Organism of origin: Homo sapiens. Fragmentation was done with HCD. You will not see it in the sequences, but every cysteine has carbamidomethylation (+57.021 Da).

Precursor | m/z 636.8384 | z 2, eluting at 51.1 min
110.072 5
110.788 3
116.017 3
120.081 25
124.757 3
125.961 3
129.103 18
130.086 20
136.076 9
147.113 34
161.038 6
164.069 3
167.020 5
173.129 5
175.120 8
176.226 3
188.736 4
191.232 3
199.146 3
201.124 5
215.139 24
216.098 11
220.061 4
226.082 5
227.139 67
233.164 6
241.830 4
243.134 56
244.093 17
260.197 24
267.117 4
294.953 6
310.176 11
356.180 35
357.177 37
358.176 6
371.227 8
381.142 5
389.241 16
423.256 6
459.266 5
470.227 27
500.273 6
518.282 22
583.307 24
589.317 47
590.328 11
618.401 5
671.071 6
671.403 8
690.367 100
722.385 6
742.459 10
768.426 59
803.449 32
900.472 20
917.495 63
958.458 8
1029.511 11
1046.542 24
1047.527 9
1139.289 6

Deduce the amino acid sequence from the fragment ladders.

The 2+ precursor at m/z 636.8384 corresponds to a neutral mass of 1271.662 Da.

y series | from C-terminus | start H2O + H+ (19.018):
y1 147.113: +128.095 = K
y2 260.197: +113.084 = L/I
y3 389.241: +129.044 = E
y4 518.282: +129.041 = E
y5 589.317: +71.035 = A
y6 690.367: +101.050 = T
y7 803.449: +113.082 = L/I
y8 917.495: +114.046 = N
y9 1046.542: +129.047 = E
Final y -> MH+: 226.13 = a stretch of undetermined residues

b series, reading in from the N-terminus, initial value a proton (1.007):
b? 227.139: +226.132 = a stretch of undetermined residues
b? 356.180: +129.041 = E
b? 470.227: +114.047 = N
b? 583.307: +113.080 = L/I

These steps get as far as <gap 226.132>ENLTAEELK, leaving the gaps open. L stands for leucine or isoleucine, which have the same mass.

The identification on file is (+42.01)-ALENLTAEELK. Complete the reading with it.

226.132 Da is (+42.01)-AL, whose residues add up to 226.132.
The whole peptide comes to 1271.661 Da, against 1271.662 measured.

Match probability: 0.99
Peak annotations:
y1-H2O	129.103
y1-NH3	130.086
y1	147.113
a2	199.146
int. LT	215.139
int. EN-CO	216.098
int. EN-H2O	226.082
b2	227.139
int. LE	243.134
int. EN	244.093
y2	260.197
b3	356.180
int. LEN	357.177
y3-H2O	371.227
y3	389.241
b4	470.227
y4-H2O	500.273
y4	518.282
b5	583.307
y5	589.317
y6	690.367
y7	803.449
y8-NH3	900.472
y8	917.495
y9-NH3	1029.511
y9	1046.542